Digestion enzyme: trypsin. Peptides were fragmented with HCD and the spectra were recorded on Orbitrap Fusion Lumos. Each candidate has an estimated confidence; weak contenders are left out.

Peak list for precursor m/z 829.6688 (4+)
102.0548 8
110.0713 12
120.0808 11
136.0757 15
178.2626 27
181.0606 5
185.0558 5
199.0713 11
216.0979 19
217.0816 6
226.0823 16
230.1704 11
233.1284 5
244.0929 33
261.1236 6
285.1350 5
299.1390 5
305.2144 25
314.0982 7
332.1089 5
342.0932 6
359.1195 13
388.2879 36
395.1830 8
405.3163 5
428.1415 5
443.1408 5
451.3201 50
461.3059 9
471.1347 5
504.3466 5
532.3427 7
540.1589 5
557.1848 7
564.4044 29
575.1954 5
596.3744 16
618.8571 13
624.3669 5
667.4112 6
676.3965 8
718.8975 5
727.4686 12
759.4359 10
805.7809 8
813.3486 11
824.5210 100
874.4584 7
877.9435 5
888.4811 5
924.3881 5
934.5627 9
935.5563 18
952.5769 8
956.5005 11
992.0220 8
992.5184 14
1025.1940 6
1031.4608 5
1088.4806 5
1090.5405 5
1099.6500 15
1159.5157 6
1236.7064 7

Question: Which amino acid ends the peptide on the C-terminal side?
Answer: It is lysine (K).

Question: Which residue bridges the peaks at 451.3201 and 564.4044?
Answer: The interval measures 113.0843 and matches leucine or isoleucine (L/I), residue mass 113.0841.

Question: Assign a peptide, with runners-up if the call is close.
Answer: NEDSEYYK[+304.2071]AFQEAAEHFQPYIK[+304.2071] (0.99)

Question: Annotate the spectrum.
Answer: {"102.0548": "imm(E)", "110.0713": "imm(H)", "120.0808": "imm(F)", "136.0757": "imm(Y)", "199.0713": "int. SE-18", "216.0979": "a2", "217.0816": "int. SE", "226.0823": "b2-18", "233.1284": "int. PY-28", "244.0929": "b2", "261.1236": "int. PY", "285.1350": "int. HF", "305.2144": "tag ion", "314.0982": "int. EDS-18", "332.1089": "int. EDS", "342.0932": "b3-17", "359.1195": "b3", "428.1415": "b4-18", "451.3201": "y1", "504.3466": "int. K[+304.2071]A", "557.1848": "b5-18", "564.4044": "y2", "575.1954": "b5", "596.3744": "int. YK[+304.2071]", "618.8571": "y7(2+)", "667.4112": "int. YK[+304.2071]A", "718.8975": "y9(2+)", "727.4686": "y3", "759.4359": "int. YYK[+304.2071]", "805.7809": "y15(3+)", "824.5210": "y4", "874.4584": "y12-17(2+)", "888.4811": "int. EYYK[+304.2071]", "935.5563": "y5-17", "952.5769": "y5", "956.5005": "y13(2+)", "992.0220": "y14(2+)", "992.5184": "y14(2+)+i", "1099.6500": "y6", "1236.7064": "y7"}

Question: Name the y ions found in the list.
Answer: y1, y2, y3, y4, y5, y6, y7, y9, y13, y14 and y15.

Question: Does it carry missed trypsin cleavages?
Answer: The count is 1, after K8.

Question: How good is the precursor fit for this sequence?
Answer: theoretical_mz=829.6668; error=+2.4 ppm.